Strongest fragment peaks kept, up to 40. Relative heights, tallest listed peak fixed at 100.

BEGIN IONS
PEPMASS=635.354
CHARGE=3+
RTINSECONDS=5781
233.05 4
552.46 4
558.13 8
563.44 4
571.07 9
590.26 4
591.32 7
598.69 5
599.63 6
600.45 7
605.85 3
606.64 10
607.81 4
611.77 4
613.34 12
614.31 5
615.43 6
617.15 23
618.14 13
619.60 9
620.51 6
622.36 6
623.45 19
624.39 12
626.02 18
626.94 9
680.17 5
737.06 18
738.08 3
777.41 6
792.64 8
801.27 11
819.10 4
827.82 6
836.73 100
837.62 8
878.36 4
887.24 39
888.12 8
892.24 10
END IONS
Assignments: y7 (777.41); y10^2 (571.07); y11^2 (606.64); y12^2 (680.17); y13^2 (737.06); y14^2 (801.27); y15^2 (836.73); y16^2 (887.24); b2 (233.05)
Candidate: MTAQNFAIIHSPIDVLK(+6.02) (0.99)
Chemical formula: C80[13C]6H140N22O24S | Protein: Putative Xaa-Pro aminopeptidase FRA1 (FRA1, Q07825) | Position in protein: 437-453 | Order not shown by the fragments: I8-H10, S11-K17

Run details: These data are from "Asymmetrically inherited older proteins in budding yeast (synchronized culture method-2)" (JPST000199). Sample from Saccharomyces cerevisiae. Recorded for this sample: run type: fraction series; material: mother cells; time: one synchronized cell cycle from virgin G1 cells; fraction: 15. Digestion: trypsin. The peptides were measured on LTQ Orbitrap. Fragment m/z values are accurate only to about 0.5.